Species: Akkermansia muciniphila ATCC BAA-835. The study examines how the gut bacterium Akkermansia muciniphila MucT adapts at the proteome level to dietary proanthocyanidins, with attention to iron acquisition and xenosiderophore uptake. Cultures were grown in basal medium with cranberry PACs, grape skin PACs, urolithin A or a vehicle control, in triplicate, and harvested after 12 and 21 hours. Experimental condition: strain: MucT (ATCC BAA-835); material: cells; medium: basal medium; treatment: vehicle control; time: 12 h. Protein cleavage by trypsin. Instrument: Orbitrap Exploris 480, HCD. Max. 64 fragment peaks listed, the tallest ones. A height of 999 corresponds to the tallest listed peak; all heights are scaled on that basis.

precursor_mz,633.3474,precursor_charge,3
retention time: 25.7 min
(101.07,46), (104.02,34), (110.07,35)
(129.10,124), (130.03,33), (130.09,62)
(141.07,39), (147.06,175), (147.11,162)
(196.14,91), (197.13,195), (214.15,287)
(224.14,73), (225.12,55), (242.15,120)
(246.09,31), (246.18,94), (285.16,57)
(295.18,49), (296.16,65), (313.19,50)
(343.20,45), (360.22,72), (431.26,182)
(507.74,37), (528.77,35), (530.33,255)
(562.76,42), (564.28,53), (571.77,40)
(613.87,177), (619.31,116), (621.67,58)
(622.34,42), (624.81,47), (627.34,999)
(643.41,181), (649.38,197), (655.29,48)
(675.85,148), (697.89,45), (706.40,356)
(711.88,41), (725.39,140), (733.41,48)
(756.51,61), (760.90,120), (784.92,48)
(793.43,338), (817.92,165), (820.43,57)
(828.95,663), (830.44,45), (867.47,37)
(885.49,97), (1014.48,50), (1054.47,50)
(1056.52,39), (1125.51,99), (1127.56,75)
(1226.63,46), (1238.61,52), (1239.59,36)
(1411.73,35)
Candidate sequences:
1. QLAC[Propionamide]NAGREGALIVANVK (confidence 0.90)
Share of listed intensity explained: 84%
Cleavages seen: 14 of 17
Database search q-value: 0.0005
Neutral mass: 1897.020 Da
Residues the ladder does not order: G7-E9, G10-A11
What each peak is: 147.11 -> y_1+, 246.18 -> y_2+, 360.22 -> y_3+, 431.26 -> y_4+, 530.33 -> y_5+, 643.41 -> y_6+, 756.51 -> y_7+, 613.87 -> y_12++, 649.38 -> y_13++, 706.40 -> y_14++, 793.43 -> y_15++, 828.95 -> y_16++, 885.49 -> y_17++, 242.15 -> b_2+, 313.19 -> b_3+, 1014.48 -> b_9+, 507.74 -> b_9++, 571.77 -> b_11++, 129.10 -> y_1-H2O+, 130.09 -> y_1-NH3+, 343.20 -> y_3-NH3+, 697.89 -> y_14-NH3++, 784.92 -> y_15-NH3++, 820.43 -> y_16-NH3++, 224.14 -> b_2-H2O+, 225.12 -> b_2-NH3+, 295.18 -> b_3-H2O+, 296.16 -> b_3-NH3+, 655.29 -> b_6-NH3+, 1054.47 -> b_10-NH3+, 1125.51 -> b_11-NH3+, 562.76 -> b_11-H2O++, 1238.61 -> b_12-NH3+, 619.31 -> b_12-H2O++, 675.85 -> b_13-H2O++, 725.39 -> b_14-H2O++, 760.90 -> b_15-H2O++, 817.92 -> b_16-H2O++, 867.47 -> b_17-H2O++, 101.07 -> a_1+, 214.15 -> a_2+, 627.34 -> precursor-H2O+++, 246.09 -> internal AC[Propionamide], 285.16 -> internal VAN